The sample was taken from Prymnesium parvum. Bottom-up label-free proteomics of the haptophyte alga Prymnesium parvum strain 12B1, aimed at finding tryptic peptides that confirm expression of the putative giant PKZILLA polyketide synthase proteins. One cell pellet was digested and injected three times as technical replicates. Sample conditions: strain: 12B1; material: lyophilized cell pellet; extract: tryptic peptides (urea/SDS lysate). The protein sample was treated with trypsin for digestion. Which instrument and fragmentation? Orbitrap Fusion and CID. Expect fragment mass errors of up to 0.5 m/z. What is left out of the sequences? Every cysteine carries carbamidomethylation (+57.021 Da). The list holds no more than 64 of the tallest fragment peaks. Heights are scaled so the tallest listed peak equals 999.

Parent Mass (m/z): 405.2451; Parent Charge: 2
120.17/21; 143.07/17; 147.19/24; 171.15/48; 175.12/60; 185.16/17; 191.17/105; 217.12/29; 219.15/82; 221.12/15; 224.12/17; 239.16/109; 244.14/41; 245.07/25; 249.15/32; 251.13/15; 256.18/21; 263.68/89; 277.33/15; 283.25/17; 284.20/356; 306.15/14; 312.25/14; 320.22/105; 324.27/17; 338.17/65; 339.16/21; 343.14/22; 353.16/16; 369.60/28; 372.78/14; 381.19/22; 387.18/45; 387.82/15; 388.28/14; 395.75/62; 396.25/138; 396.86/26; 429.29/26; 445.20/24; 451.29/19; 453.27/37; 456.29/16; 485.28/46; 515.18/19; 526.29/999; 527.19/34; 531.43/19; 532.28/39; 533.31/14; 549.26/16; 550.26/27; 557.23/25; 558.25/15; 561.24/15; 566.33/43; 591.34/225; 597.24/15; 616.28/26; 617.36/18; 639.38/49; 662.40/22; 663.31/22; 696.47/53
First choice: LGLPGQPK
ID confidence: 99%
Precursor mass error: -6.2 ppm
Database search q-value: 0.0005
Protein: peptidylprolyl isomerase (AB1Y20_021047, A0AB34JJ14)
Location: 73-80
Order taken from the database: G5-Q6
Peak labels:
120.17/21 = unassigned; 143.07/17 = unassigned; 147.19/24 = y1; 171.15/48 = b2; 175.12/60 = unassigned; 185.16/17 = unassigned; 191.17/105 = unassigned; 217.12/29 = unassigned; 219.15/82 = unassigned; 221.12/15 = unassigned; 224.12/17 = unassigned; 239.16/109 = unassigned; 244.14/41 = y2; 245.07/25 = unassigned; 249.15/32 = unassigned; 251.13/15 = unassigned; 256.18/21 = a3; 263.68/89 = y5^2; 277.33/15 = unassigned; 283.25/17 = unassigned; 284.20/356 = b3; 306.15/14 = unassigned; 312.25/14 = unassigned; 320.22/105 = y6^2; 324.27/17 = unassigned; 338.17/65 = unassigned; 339.16/21 = unassigned; 343.14/22 = unassigned; 353.16/16 = unassigned; 369.60/28 = unassigned; 372.78/14 = unassigned; 381.19/22 = b4; 387.18/45 = unassigned; 387.82/15 = unassigned; 388.28/14 = unassigned; 395.75/62 = unassigned; 396.25/138 = parent-H2O^2; 396.86/26 = unassigned; 429.29/26 = y4; 445.20/24 = unassigned; 451.29/19 = unassigned; 453.27/37 = unassigned; 456.29/16 = unassigned; 485.28/46 = unassigned; 515.18/19 = unassigned; 526.29/999 = y5; 527.19/34 = y5+i; 531.43/19 = unassigned; 532.28/39 = unassigned; 533.31/14 = unassigned; 549.26/16 = unassigned; 550.26/27 = unassigned; 557.23/25 = unassigned; 558.25/15 = unassigned; 561.24/15 = unassigned; 566.33/43 = b6; 591.34/225 = unassigned; 597.24/15 = unassigned; 616.28/26 = unassigned; 617.36/18 = unassigned; 639.38/49 = y6; 662.40/22 = unassigned; 663.31/22 = b7; 696.47/53 = y7